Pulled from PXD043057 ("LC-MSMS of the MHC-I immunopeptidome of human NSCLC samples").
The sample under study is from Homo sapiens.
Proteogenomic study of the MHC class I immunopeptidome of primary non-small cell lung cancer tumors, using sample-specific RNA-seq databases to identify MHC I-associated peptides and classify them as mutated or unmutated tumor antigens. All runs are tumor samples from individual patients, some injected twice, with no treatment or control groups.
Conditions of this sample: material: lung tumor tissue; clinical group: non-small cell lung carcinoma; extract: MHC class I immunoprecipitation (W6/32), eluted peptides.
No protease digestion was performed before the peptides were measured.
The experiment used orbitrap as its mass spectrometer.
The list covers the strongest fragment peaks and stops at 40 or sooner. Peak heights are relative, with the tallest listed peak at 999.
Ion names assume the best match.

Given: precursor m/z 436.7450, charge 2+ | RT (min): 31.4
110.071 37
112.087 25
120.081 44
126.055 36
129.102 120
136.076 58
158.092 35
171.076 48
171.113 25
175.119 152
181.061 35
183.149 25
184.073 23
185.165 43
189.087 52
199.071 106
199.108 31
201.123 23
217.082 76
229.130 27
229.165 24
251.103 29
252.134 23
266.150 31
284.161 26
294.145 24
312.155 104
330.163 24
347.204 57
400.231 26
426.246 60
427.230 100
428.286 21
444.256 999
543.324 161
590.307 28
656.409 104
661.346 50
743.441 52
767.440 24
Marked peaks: 444.26: y4, 543.32: y5, 175.12: y1, 199.07: b2-H2O, 656.41: y6, 312.16: b3-H2O, 427.23: y4-NH3, 217.08: b2, 426.25: y4-H2O, 347.20: y3, 189.09: a2, 743.44: y7, 158.09: y1-NH3, 199.11: PT internal, 229.13: y2-NH3, 171.11: PT-CO internal, 112.09: immonium R-NH3, 330.16: b3, 201.12: SL internal
Best candidate: ESLVPTAR
Assignment confidence: 0.99
Precursor error: -1.0 ppm
Explained intensity: 74%
Bonds covered: 6 of 7
Source protein: Stalled ribosome sensor GCN1 (GCN1, Q92616)
Observed mass: 871.475 Da